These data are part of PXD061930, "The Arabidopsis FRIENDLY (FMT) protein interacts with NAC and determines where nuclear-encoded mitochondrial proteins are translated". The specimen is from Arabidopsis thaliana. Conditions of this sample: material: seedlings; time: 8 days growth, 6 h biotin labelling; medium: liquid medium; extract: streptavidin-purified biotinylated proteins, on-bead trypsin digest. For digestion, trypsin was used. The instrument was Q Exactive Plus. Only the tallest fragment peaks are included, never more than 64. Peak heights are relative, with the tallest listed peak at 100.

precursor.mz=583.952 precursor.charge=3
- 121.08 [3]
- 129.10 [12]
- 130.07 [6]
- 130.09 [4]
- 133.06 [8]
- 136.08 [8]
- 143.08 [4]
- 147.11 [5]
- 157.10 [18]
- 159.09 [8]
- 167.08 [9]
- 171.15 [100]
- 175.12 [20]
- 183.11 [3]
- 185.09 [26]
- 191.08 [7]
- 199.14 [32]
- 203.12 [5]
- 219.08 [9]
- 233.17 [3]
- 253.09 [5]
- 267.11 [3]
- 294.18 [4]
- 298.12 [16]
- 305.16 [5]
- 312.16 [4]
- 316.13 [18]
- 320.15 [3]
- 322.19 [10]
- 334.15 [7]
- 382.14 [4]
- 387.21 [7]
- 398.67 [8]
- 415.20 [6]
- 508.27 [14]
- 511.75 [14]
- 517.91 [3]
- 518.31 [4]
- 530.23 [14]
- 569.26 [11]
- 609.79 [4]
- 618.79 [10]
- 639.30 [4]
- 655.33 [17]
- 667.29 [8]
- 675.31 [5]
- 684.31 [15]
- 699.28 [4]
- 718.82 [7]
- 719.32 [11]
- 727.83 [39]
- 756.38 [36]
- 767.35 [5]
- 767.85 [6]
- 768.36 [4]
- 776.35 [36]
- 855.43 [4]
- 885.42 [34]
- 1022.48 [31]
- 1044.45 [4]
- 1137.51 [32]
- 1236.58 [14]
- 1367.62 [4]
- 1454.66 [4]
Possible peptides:
1) VVPSMVDHETFWFR	0.99
Calculated monoisotopic mass: 1748.8345 Da
Matched intensity: 85%
Backbone bonds with an ion: 12 of 13
Observed mass: 1748.834 Da
Peak identities:
157.10 int(PS-CO)
159.09 W immonium
167.08 int(PS-H2O)
171.15 a2
175.12 y1
185.09 int(PS)
191.08 int(SM-CO)
199.14 b2
219.08 int(SM)
253.09 int(DH)
267.11 int(HE)
298.12 int(PSM-H2O)
305.16 y2-NH3
316.13 int(PSM)
322.19 y2
382.14 int(DHE)
415.20 int(VPSM)
508.27 y3
511.75 y7++
517.91 y12+++
530.23 int(PSMVD)
569.26 y8++
609.79 y9-H2O++
618.79 y9++
655.33 y4
667.29 int(PSMVDH)
675.31 y10-H2O++
684.31 y10++
718.82 y11-H2O++
719.32 y11-NH3++
727.83 y11++
756.38 y5
767.35 y12-H2O++
767.85 y12-H2O++ M+1
776.35 y12++
885.42 y6
1022.48 y7
1137.51 y8
1236.58 y9
1367.62 y10
1454.66 y11